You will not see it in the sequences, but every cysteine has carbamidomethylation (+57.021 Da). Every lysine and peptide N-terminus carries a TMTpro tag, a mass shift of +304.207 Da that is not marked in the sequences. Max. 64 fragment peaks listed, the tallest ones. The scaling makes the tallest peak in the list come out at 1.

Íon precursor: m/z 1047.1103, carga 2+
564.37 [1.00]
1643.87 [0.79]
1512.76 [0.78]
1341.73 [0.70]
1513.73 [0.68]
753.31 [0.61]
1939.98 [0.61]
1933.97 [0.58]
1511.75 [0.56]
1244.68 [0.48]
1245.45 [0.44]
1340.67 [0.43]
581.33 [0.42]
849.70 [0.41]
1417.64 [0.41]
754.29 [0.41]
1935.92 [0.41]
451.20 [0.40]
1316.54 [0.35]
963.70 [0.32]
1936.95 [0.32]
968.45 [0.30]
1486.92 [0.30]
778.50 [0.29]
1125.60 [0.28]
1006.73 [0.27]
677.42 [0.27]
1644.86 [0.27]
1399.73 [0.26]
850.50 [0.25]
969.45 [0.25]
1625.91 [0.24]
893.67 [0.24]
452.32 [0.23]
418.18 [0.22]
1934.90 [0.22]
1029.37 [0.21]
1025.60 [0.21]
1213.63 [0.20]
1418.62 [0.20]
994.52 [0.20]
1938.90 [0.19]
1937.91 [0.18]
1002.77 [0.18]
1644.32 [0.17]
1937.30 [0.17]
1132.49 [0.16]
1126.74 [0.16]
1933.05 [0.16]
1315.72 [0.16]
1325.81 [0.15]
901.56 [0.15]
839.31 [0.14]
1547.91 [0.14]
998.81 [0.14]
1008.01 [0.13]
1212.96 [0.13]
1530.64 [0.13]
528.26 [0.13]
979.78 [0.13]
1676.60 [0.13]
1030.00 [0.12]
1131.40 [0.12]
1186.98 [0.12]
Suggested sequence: LYGDQSYIATILK, probability 99%
Mods: only the fixed ones
Formula: C85[13C]14H159N17[15N]4O27
Theoretical neutral mass: 2092.2065 Da
Error: -0.2 ppm
Share of listed intensity explained: 42%
Bonds covered: 11 of 12
Explained peaks:
564.37  y(2)
1512.76  y(11)
1513.73  y(11) iso1
753.31  b(4)
1511.75  b(11)-H2O
1244.68  b(8)
1340.67  y(9)
581.33  b(2)
849.70  y(5)
451.20  y(1)
968.45  b(6)
778.50  y(4)
1125.60  y(7)
677.42  y(3)
1399.73  b(10)-NH3
1625.91  b(12)-NH3
418.18  b(1)
1126.74  y(7) iso1
1315.72  b(9)
1212.96  y(8)
1131.40  b(7)

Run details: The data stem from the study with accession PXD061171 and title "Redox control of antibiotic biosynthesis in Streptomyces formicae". Taxonomy: Streptomyces formicae. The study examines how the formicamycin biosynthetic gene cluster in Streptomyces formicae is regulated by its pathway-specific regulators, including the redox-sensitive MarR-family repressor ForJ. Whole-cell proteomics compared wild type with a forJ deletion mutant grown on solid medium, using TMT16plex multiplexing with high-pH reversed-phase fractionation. Recorded for this sample: material: whole-cell biomass; medium: SFM agar; time: 5 days growth. The sample was digested using trypsin. The instrument was Orbitrap Eclipse, and the fragmentation method was CID. The fragment scans are low resolution (about ±0.5 m/z).